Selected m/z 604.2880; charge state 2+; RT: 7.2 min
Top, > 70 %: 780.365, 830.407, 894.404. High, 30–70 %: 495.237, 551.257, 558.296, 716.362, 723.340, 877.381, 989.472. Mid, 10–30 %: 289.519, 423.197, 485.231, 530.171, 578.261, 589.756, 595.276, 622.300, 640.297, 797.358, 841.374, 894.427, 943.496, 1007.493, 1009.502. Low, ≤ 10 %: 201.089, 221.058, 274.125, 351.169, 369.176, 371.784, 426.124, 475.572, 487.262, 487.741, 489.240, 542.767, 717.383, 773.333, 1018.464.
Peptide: AEINGTAQTM[Oxidation]R, very high
Mods: oxidation on M10; Mass error: -4.0 ppm; Cleavages seen: 7 of 10; Source protein: NLR family pyrin domain containing 14 (NLRP14, A0A3Q1LRH3); Protein positions: 94-104; Protein's organism: Bos taurus
Annotated peaks: b2 (201.089); y3 (423.197); b5 (485.231); y4-CH4SO (487.262); y9-H2O 2+ (495.237); y4 (551.257); y5-CH4SO (558.296); precursor-H2O 2+ (595.276); y5 (622.300); b7-NH3 (640.297); y7-CH4SO (716.362); y6 (723.340); y7 (780.365); y8-CH4SO (830.407); y8-NH3 (877.381); y8 (894.404); y9-H2O (989.472); y9 (1007.493)

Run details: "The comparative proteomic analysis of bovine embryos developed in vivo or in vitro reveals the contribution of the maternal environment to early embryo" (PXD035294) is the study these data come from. The sample was obtained from Bos taurus. The protease used was trypsin. The instrument was timsTOF.